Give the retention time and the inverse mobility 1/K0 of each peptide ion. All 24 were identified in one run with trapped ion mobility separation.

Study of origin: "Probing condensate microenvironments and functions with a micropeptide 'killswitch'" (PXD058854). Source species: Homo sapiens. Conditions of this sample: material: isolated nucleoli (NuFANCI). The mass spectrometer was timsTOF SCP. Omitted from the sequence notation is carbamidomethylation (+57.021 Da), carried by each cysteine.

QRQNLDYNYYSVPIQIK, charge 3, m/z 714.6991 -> 1/K0 0.846, RT 39.3 min
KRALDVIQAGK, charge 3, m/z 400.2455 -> 1/K0 0.758, RT 17.1 min
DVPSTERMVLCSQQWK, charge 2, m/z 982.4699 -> 1/K0 1.223, RT 36.5 min
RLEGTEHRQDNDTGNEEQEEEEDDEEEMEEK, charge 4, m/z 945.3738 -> 1/K0 0.848, RT 16.4 min
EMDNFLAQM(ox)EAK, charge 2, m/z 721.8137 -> 1/K0 0.988, RT 42.4 min
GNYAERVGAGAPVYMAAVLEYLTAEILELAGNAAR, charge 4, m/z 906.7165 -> 1/K0 1.154, RT 65.9 min
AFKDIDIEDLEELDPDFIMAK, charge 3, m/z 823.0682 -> 1/K0 0.966, RT 58.5 min
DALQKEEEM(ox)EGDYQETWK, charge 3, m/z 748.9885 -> 1/K0 0.938, RT 27.8 min
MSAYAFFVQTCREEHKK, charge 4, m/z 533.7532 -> 1/K0 0.791, RT 32.8 min
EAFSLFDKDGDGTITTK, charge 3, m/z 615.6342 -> 1/K0 0.839, RT 37.5 min
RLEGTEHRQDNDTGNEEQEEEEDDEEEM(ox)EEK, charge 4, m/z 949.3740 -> 1/K0 0.845, RT 12.7 min
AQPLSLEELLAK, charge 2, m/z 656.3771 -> 1/K0 0.947, RT 49.2 min
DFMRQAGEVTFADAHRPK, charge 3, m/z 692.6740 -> 1/K0 0.942, RT 29.4 min
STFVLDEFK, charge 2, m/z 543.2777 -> 1/K0 0.874, RT 40.7 min
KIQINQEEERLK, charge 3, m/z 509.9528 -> 1/K0 0.789, RT 18.4 min
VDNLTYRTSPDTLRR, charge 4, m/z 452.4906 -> 1/K0 0.772, RT 20.8 min
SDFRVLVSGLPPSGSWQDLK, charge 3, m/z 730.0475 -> 1/K0 0.915, RT 48.9 min
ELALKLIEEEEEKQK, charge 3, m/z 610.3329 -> 1/K0 0.861, RT 35.5 min
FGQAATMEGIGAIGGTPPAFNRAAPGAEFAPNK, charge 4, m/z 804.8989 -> 1/K0 1.042, RT 44.8 min
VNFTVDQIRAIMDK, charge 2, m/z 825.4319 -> 1/K0 1.074, RT 45.2 min
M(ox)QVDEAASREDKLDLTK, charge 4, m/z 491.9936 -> 1/K0 0.789, RT 20.5 min
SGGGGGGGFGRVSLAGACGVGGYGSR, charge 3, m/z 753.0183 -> 1/K0 1.050, RT 32.1 min
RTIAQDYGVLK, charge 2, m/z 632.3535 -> 1/K0 0.948, RT 25.7 min
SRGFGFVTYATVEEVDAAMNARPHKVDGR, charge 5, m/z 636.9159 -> 1/K0 0.909, RT 45.1 min